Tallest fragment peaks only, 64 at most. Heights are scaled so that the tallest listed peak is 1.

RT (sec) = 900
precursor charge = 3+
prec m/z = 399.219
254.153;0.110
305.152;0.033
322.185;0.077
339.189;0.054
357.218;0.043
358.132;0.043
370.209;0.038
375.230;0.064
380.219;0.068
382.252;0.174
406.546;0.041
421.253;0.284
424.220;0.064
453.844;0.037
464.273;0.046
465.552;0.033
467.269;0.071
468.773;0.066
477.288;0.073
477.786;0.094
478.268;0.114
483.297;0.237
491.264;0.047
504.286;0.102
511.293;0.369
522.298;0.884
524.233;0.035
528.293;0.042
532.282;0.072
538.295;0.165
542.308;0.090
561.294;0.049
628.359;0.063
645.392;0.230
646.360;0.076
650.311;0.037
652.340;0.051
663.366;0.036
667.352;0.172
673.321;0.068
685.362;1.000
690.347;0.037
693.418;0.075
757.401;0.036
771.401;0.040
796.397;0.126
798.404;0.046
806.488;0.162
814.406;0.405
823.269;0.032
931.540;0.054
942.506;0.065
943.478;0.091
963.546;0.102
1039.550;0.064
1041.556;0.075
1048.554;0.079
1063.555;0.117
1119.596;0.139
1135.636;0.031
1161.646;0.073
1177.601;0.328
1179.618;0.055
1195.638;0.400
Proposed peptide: RPKEYTVRF
Estimated confidence: high, 99%
Mods: none
Chemical formula: C55H86N16O14
Explained intensity: 57%
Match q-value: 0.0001
Source protein: ATP-binding cassette sub-family F member 1 (ABCF1, Q8NE71)
Position in protein: 604-612
Species: Homo sapiens
Observed mass: 1194.635 Da
Peaks accounted for:
254.15: b2
305.15: y2-NH3
322.19: y2
357.22: int(TVR)
382.25: b3
421.25: y3
483.30: a4
504.29: y4-H2O
511.29: b4
522.30: y4
667.35: y5-H2O
685.36: y5
757.40: b6-H2O
796.40: y6-H2O
814.41: y6
942.51: y7
1039.55: y8
1195.64: parent

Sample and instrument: Taxon: Homo sapiens. Protease treatment was omitted before the peptides were measured. Run on Bruker Daltonics timsTOF series.